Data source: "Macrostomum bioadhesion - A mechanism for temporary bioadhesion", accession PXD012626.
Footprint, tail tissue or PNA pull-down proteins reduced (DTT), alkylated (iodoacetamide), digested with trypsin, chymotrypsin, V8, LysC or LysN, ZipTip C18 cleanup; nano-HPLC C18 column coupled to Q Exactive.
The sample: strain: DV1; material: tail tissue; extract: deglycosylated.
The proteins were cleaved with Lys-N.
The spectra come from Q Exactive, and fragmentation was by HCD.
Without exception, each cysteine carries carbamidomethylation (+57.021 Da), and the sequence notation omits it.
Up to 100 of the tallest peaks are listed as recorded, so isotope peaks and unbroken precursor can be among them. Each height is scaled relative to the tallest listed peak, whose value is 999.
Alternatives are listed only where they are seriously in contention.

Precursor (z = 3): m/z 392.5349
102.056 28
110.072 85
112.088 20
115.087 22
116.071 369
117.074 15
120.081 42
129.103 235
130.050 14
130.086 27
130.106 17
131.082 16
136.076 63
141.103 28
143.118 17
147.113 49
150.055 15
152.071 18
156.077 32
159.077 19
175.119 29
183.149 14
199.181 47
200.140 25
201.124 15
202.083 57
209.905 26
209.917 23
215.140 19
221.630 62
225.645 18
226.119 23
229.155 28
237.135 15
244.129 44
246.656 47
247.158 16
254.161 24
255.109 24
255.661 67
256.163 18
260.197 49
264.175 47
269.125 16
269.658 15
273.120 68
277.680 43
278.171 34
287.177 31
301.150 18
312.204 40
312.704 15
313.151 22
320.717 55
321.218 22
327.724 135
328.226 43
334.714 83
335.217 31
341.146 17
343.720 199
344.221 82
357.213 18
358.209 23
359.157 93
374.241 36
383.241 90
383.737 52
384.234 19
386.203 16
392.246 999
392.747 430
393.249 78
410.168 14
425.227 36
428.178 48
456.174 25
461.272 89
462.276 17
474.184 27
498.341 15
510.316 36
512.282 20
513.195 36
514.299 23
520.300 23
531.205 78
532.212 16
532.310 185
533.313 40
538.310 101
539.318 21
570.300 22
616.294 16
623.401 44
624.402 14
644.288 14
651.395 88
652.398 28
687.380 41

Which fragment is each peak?
* 147.113 = y1
* 260.197 = y2
* 374.241 = y3
* 461.272 = y4
* 532.310 = y5
* 244.129 = b2
* 359.157 = b3
* 474.184 = b4
* 531.205 = b5
* 644.288 = b6
* 129.103 = y1-H2O
* 130.086 = y1-NH3
* 357.213 = y3-NH3
* 514.299 = y5-H2O
* 226.119 = b2-H2O
* 341.146 = b3-H2O
* 456.174 = b4-H2O
* 513.195 = b5-H2O
* 616.294 = a6
* 255.109 = int ASN-H2O
* 273.120 = int ASN
* 386.203 = int IASN
* 130.106 = y1-H2O 13C
* 462.276 = y4 13C
* 532.212 = b5 13C
* 533.313 = y5 13C

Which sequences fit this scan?
KDDDGIASNLK
Conf.: 0.99
Close rivals: none in contention

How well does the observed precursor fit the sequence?
We calculate m/z 392.5349, so the error is -0.1 ppm.

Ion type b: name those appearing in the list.
b2, b3, b4, b5 and b6.

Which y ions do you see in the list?
y1, y2, y3, y4 and y5.

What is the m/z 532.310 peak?
mz=532.310; ion=y5; description=the last 5 residues (ASNLK), charge 1+